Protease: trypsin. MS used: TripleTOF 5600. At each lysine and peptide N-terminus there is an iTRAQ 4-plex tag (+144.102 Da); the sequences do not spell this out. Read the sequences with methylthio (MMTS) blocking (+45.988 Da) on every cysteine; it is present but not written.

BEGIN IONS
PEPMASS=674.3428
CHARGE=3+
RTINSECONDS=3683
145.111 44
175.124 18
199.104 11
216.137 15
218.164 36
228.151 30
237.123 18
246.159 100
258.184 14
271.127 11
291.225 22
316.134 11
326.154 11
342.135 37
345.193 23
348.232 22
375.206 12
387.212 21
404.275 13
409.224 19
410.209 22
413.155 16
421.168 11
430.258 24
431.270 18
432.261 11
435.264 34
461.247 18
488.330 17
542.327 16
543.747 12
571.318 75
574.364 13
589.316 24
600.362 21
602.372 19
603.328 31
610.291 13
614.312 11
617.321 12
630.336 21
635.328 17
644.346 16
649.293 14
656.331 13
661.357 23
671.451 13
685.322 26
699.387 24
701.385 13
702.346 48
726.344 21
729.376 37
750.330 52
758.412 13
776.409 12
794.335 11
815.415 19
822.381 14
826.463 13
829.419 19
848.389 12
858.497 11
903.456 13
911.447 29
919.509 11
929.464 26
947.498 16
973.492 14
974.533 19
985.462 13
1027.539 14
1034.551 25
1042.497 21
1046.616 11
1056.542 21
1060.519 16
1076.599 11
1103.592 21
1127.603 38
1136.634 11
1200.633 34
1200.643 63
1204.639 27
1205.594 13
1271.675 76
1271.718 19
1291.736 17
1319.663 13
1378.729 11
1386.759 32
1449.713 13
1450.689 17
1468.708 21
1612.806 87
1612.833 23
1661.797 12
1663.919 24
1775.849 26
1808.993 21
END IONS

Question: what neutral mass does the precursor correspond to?
The calculation (m/z − 1.00728) × 3 returns 2020.007 Da.

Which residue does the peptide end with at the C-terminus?
Arginine (R)

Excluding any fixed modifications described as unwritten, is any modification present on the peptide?
No, nothing to report.

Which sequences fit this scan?
TYPEDAPEKMPVEAR
Estimated confidence: 99%
Competing matches: none in contention

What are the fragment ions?
246.159: b1
1612.806: y13
1271.675: y10
571.318: y5
1200.643: y9
750.330: b5
702.346: y6
218.164: a1
1775.849: b13
685.322: y6-NH3
630.336: internal PEKM
600.362: internal KMPV
1103.592: y8
815.415: b12-NH3^2
409.224: b2
974.533: y7
1450.689: b10
635.328: b4
1319.663: b9
375.206: y3

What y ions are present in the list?
y3, y5, y6, y7, y8, y9, y10 and y13.

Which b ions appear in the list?
b1, b2, b4, b5, b9, b10 and b13.

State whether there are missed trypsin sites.
It contains 1, located after K9.

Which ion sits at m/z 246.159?
The peak at m/z 246.159 is the ion b1, which here means the first residue (T), charge 1+.